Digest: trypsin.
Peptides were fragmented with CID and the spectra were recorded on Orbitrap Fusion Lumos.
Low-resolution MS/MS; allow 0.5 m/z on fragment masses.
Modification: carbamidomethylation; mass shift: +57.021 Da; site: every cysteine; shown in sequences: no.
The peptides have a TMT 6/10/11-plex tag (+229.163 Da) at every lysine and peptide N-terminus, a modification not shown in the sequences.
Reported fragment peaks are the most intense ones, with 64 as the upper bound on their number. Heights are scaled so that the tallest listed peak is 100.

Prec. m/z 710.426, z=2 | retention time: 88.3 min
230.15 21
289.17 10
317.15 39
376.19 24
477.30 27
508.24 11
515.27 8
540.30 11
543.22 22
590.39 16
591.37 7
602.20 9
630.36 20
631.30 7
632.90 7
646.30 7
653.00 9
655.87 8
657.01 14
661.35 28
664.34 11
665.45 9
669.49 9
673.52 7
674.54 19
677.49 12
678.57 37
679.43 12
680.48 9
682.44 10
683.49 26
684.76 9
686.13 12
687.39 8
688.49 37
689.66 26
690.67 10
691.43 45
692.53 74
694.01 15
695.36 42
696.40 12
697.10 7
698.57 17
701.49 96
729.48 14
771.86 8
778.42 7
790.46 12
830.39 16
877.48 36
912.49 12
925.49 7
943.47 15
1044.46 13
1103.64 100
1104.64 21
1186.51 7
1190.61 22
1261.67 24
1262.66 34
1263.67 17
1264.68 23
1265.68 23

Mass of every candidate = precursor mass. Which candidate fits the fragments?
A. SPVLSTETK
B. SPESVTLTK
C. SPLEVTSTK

B, that is, SPESVTLTK. A count of matched b and y ions gives 6 for A, 14 for B and 7 for C.

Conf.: confident, 99%
Annotated peaks: 289.17 a1; 317.15 b1; 376.19 y1; 477.30 y2; 515.27 a3; 543.22 b3; 590.39 y3; 591.37 y3 13C; 630.36 b4; 631.30 b4 13C; 673.52 y4-H2O; 691.43 y4; 701.49 precursor-H2O 2+; 729.48 b5; 790.46 y5; 830.39 b6; 877.48 y6; 925.49 b7-H2O; 943.47 b7; 1044.46 b8; 1103.64 y8; 1104.64 y8 13C